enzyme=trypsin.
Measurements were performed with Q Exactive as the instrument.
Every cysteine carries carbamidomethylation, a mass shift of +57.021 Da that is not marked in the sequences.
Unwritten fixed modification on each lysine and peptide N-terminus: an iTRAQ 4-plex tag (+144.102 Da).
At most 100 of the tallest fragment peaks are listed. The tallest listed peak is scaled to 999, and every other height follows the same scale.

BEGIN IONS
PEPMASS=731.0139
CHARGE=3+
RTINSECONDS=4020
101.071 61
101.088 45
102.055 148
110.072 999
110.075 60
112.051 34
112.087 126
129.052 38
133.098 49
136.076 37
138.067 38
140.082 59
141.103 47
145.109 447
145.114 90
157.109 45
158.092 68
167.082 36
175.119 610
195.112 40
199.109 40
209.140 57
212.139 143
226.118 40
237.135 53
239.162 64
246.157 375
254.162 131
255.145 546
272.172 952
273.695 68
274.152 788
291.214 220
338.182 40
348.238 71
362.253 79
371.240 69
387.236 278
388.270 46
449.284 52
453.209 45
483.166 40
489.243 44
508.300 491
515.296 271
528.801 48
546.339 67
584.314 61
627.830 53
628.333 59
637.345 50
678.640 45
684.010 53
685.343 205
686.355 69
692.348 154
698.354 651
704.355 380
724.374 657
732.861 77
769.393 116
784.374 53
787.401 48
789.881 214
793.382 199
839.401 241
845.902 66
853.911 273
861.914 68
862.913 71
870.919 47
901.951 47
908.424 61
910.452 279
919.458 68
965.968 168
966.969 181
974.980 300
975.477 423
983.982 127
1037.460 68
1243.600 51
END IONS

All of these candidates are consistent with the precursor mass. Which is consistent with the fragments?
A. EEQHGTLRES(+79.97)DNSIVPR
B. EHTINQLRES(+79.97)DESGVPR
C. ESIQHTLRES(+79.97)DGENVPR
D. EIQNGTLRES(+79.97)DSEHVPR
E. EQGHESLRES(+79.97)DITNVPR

Best fit: D

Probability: 99%
Labelled peaks: 101.071 = imm(Q), 102.055 = imm(E), 110.072 = imm(H), 112.087 = imm(R-17), 145.109 = intact tag, 157.109 = y1-18, 158.092 = y1-17, 175.119 = y1, 209.140 = int(HV-28), 237.135 = int(HV), 246.157 = a1, 254.162 = y2-18, 255.145 = y2-17, 272.172 = y2, 274.152 = b1, 371.240 = y3, 387.236 = b2, 453.209 = int(SEHV), 508.300 = y4, 515.296 = b3, 528.801 = b8(2+), 584.314 = b9-18(2+), 627.830 = b10-98(2+), 628.333 = b10-98(2+)+i, 637.345 = y5, 685.343 = b11-98(2+), 686.355 = b5, 698.354 = prec-98(3+), 704.355 = y12-98(2+), 724.374 = y6, 732.861 = y13-98(2+), 769.393 = b6-18, 787.401 = b6, 789.881 = y14-98(2+), 793.382 = b13-98(2+), 839.401 = y7, 853.911 = y15-98(2+), 861.914 = b14-98(2+), 908.424 = y8-98, 910.452 = y16-98(2+), 1037.460 = y9-98